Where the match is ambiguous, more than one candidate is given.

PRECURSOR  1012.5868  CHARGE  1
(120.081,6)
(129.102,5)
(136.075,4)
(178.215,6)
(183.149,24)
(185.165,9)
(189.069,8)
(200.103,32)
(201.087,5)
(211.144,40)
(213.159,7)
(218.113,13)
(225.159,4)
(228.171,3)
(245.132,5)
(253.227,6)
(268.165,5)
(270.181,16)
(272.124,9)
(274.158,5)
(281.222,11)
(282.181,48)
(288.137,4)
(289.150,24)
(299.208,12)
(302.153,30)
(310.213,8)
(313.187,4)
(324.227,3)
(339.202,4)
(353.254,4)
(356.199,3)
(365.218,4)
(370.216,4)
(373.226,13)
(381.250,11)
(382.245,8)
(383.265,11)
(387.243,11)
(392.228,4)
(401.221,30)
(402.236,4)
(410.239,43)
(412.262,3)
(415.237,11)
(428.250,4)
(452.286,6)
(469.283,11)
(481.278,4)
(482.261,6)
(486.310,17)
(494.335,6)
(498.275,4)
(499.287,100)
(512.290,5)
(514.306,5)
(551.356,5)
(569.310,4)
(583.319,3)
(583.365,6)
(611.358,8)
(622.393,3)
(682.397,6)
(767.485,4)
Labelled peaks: 185.165 -> a2; 200.103 -> y2-H2O; 213.159 -> b2; 218.113 -> y2; 268.165 -> int. GLP; 282.181 -> int. PLA; 289.150 -> y3; 302.153 -> int. LMG; 313.187 -> int. LAQ; 324.227 -> int. LPL; 373.226 -> a4; 381.250 -> int. GLPL; 401.221 -> b4; 402.236 -> y4; 410.239 -> int. PLAQ; 415.237 -> int. LMGL; 482.261 -> y5-NH3; 486.310 -> a5; 499.287 -> y5; 514.306 -> b5; 583.365 -> a6; 611.358 -> b6
Potential peptides:
- VLMGLPLAQA [0.98]
Modified residues: none | Molecular formula: C46H81N11O12S | Theoretical neutral mass: 1011.5787 Da | Intensity explained: 58% | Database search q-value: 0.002 | Protein match: Ly-6/neurotoxin-like protein 1 (LYNX1, P0DP58) | Protein positions: 11-20 | Precursor neutral mass: 1011.580 Da | Order taken from the database: V1-L2, M3-G4, Q9-A10

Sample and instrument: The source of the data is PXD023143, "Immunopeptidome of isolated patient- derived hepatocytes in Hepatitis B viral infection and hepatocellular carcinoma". Species sampled: Homo sapiens. The peptides were measured without protease digestion. Instrument and fragmentation method: Orbitrap Fusion Lumos, HCD.